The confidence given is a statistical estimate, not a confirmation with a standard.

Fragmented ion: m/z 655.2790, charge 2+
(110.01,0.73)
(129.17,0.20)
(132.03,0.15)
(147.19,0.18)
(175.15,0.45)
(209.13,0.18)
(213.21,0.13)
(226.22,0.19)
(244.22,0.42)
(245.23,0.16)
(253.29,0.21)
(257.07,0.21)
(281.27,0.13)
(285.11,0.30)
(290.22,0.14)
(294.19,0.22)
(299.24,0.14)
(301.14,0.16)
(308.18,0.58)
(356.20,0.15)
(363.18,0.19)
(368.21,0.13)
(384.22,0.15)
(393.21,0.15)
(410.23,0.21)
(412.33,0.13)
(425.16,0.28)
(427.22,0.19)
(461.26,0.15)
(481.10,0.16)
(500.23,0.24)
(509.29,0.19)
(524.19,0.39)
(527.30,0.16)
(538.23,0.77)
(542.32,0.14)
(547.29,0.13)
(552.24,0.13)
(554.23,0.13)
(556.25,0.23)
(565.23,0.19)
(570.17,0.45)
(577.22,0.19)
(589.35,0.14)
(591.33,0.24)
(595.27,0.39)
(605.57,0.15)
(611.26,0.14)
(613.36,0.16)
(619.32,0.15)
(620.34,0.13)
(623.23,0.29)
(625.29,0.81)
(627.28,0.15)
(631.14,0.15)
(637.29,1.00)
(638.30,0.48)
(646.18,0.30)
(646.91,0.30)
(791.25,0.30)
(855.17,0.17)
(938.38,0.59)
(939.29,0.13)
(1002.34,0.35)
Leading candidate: VAHFC(+57.02)SM(+15.99)C(+57.02)GPK [very high]
Elemental formula: C54H84N16O16S3
Theoretical neutral mass: 1308.5413 Da
Precursor error: +1.6 ppm
Explained intensity: 25%
Cleavages seen: 7 of 10
Assigned peaks: imm(H) (110.01); y1-H2O (129.17); y1 (147.19); y2-H2O (226.22); y2 (244.22); b3-H2O (290.22); y3 (301.14); b3 (308.18); a4 (427.22); y4 (461.26); y9++ (570.17); p-H2O++ (646.18); y7 (855.17); y8 (1002.34)

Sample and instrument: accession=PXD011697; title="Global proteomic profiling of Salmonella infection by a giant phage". The material is from Salmonella phage SPN3US. Sample conditions: material: cells; medium: M9CA medium with glucose. Proteins were digested with trypsin. MS instrument: Orbitrap Fusion Lumos. MS2 resolution: low (0.5 m/z tolerance).